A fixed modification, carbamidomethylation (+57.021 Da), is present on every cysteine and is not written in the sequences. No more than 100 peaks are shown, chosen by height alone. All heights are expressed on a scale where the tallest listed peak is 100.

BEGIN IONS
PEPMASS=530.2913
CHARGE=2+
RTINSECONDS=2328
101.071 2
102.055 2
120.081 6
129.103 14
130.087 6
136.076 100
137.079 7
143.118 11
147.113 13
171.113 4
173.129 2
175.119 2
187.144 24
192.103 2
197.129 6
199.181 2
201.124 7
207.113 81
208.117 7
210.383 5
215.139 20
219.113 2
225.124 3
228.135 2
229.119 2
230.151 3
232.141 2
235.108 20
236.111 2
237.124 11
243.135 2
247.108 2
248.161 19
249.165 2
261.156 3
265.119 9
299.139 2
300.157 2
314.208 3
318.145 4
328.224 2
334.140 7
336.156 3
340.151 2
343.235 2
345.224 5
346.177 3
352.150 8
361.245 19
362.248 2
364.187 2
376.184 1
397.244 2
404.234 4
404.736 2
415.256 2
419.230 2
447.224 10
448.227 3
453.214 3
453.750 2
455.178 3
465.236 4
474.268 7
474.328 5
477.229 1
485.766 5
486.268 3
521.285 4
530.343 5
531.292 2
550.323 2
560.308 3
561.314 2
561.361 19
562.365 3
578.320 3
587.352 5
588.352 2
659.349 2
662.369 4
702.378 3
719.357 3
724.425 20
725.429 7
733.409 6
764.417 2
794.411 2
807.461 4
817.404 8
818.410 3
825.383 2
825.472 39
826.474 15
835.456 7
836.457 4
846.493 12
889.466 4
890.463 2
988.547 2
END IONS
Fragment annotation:
m/z 147.113: y1 +K
m/z 248.161: y2 +T
m/z 361.245: y3 +L
m/z 474.328: y4 +I
m/z 561.361: y5 +S
m/z 724.425: y6 +Y
m/z 825.472: y7 +T
m/z 235.108: b2 +AY
m/z 336.156: b3 +T
m/z 129.103: y1-H2O
m/z 130.087: y1-NH3
m/z 230.151: y2-H2O
m/z 343.235: y3-H2O
m/z 807.461: y7-H2O
m/z 404.234: y7-H2O++
m/z 485.766: y8-H2O++
m/z 318.145: b3-H2O
m/z 794.411: b7-H2O
m/z 207.113: a2
m/z 521.285: p-H2O++
m/z 173.129: int SI-CO
m/z 187.144: int LT-CO
m/z 197.129: int LT-H2O
m/z 201.124: int SI
m/z 215.139: int LT
m/z 237.124: int YT-CO
m/z 247.108: int YT-H2O
m/z 265.119: int YT
m/z 314.208: int SIL
m/z 328.224: int ILT
m/z 334.140: int TYS-H2O
m/z 346.177: int YSI-H2O
m/z 352.150: int TYS
m/z 364.187: int YSI
m/z 415.256: int SILT
m/z 465.236: int TYSI
m/z 136.076: immonium Y
m/z 137.079: immonium Y M+1
m/z 208.117: a2 M+1
m/z 236.111: b2 M+1
m/z 249.165: y2 M+1
m/z 362.248: y3 M+1
m/z 404.736: y7-H2O++ M+1
m/z 486.268: y8-H2O++ M+1
m/z 562.365: y5 M+1
m/z 725.429: y6 M+1
m/z 826.474: y7 M+1
Proposed sequence: AYTYSILTK (99%)
Modifications: none
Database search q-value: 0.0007
Protein match: Fimbrin (LOC116306387, A0A6P8J2J9)
Position in protein: 537-545
Measured neutral mass: 1058.568 Da
Order not fixed by the main ion series: A1-Y2

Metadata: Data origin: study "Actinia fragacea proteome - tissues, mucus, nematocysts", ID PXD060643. Taxonomy: Actinia fragacea. Recorded for this sample: extract: SDT buffer protein extract, trypsin digest. The proteins had been digested by trypsin. Acquisition details: instrument Q Exactive HF, fragmentation HCD.